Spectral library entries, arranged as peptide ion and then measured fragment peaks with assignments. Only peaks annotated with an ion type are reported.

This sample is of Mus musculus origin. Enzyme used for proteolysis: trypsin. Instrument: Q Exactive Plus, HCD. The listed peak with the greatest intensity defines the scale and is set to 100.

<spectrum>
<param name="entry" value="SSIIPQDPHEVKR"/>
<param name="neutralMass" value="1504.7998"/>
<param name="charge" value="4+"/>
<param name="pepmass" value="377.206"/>
<m_z>110.072 112.087 147.076 158.093 175.071 175.119 193.133 270.145 288.155 303.213 334.695 341.145 374.216 383.222 401.242 402.283 496.252 531.324 553.289 668.381 765.437 880.464</m_z>
<intensity>52.5 5.2 36.3 14.3 23.4 88.7 15.7 51.2 33.5 16.7 41.2 100.0 5.4 65.2 8.8 22.9 12.6 72.8 25.1 28.1 72.4 17.3</intensity>
<ion>"imm. H" "imm. R-NH3" "a2" "y1-NH3" "b2" "y1" "y3-NH3 2+" "b3-H2O" "b3" "y2" "y5 2+" "internal PQD" "y6-H2O 2+" "y6 2+" "b4" "y3" "y8-NH3 2+" "y4" "y9 2+" "y5" "y6" "y7"</ion>
</spectrum>
ID confidence: firm

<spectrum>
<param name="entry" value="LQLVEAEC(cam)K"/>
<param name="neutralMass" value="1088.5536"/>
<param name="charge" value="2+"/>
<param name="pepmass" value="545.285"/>
<m_z>84.045 84.081 86.097 101.071 102.055 129.102 130.086 133.043 147.112 173.092 185.165 201.086 201.123 213.159 214.155 225.123 229.117 242.149 289.132 300.154 307.143 355.233 418.175 429.199 436.187 479.736 507.221 618.250 636.263 735.333 848.416 959.440</m_z>
<intensity>8.4 13.5 100.0 5.8 10.2 19.6 5.8 2.8 9.3 1.3 4.2 1.1 1.5 3.1 5.4 13.1 1.3 29.1 2.9 1.5 18.8 3.7 2.7 2.8 2.9 3.1 9.0 1.6 10.5 12.4 24.8 2.7</intensity>
<ion>"imm. E-H2O" "imm. K-NH3" "imm. L/I" "imm. Q" "imm. E" "y1-H2O" "y1-NH3" "imm. C(cam)" "y1" "internal EA-CO" "internal LV-CO" "internal EA" "internal VE-CO" "internal LV" "a2" "b2-NH3" "internal VE" "b2" "y2-H2O" "internal VEA" "y2" "b3" "y3-H2O" "internal VEAE" "y3" "y8-H2O 2+" "y4" "y5-H2O" "y5" "y6" "y7" "y8-NH3"</ion>
</spectrum>
ID confidence: firm

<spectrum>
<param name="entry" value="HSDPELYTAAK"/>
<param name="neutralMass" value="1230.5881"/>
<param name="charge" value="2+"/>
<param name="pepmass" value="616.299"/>
<m_z>86.097 101.108 110.071 129.102 130.086 136.076 147.112 200.139 218.149 225.098 243.133 244.129 289.187 322.113 340.125 390.234 553.299 607.295 679.303 892.475 1007.496 1094.530</m_z>
<intensity>39.1 5.0 100.0 52.2 24.8 24.8 39.9 5.3 23.9 31.5 5.4 5.3 6.6 8.6 27.4 8.7 8.6 7.0 10.6 26.7 10.3 11.6</intensity>
<ion>"imm. L/I" "imm. K" "imm. H" "y1-H2O" "y1-NH3" "imm. Y" "y1" "y2-H2O" "y2" "b2" "internal EL" "internal TAA" "y3" "b3-H2O" "b3" "y4" "y5" "precursor-H2O 2+" "b6" "y8" "y9" "y10"</ion>
</spectrum>
ID confidence: firm

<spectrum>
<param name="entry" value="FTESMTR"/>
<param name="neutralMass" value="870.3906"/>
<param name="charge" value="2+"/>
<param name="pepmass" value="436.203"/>
<m_z>74.061 84.045 102.055 104.053 112.087 120.081 158.093 175.119 221.128 231.114 249.123 259.140 276.167 390.178 407.207 494.239 605.268 623.280 724.328</m_z>
<intensity>7.6 11.0 10.4 3.1 3.4 100.0 4.0 29.3 32.7 9.3 9.7 5.4 4.2 2.4 4.4 29.1 6.2 45.6 20.3</intensity>
<ion>"imm. T" "imm. E-H2O" "imm. E" "imm. M" "imm. R-NH3" "imm. F" "y1-NH3" "y1" "a2" "b2-H2O" "b2" "y2-NH3" "y2" "y3-NH3" "y3" "y4" "y5-H2O" "y5" "y6"</ion>
</spectrum>
ID confidence: firm